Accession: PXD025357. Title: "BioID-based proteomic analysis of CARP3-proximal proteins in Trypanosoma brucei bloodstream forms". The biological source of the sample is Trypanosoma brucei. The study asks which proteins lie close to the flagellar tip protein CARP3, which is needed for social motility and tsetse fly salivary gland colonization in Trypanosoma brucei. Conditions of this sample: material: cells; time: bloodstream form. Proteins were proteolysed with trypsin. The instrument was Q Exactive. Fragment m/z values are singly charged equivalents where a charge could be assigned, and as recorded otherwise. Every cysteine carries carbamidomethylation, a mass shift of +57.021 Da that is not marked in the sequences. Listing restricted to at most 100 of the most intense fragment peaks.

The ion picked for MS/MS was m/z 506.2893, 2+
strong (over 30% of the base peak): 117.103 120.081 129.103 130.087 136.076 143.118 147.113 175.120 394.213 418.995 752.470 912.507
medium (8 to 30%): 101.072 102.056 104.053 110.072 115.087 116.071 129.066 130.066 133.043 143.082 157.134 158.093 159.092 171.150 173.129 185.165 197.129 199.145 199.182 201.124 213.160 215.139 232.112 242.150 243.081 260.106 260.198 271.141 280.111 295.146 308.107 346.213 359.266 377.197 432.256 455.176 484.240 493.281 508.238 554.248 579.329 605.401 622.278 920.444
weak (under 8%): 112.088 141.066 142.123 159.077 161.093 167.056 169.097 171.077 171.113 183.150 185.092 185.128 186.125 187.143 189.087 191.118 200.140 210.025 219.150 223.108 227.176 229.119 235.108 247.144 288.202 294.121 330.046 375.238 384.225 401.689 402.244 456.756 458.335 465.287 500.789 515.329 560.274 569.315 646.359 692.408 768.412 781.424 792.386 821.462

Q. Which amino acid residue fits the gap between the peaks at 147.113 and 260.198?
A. The spacing comes out at 113.085. That corresponds to leucine or isoleucine (L/I), residue mass 113.084.

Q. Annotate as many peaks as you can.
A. {"147.113": "y1+", "260.198": "y2+", "359.266": "y3+", "458.335": "y4+", "605.401": "y5+", "752.470": "y6+", "912.507": "y7+", "456.756": "y7++", "260.106": "b2+", "554.248": "b4+", "129.103": "y1-H2O+", "130.087": "y1-NH3+", "232.112": "a2+", "346.213": "int FVV", "394.213": "int FFV", "455.176": "int CFF", "493.281": "int FFVV", "120.081": "imm(F)", "133.043": "imm(C(cam))"}

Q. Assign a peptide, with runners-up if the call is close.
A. VCFFVVIK, almost certain

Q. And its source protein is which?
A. Uncharacterized protein (Tb10.6k15.3930, Q38AS3), residues 117 to 124.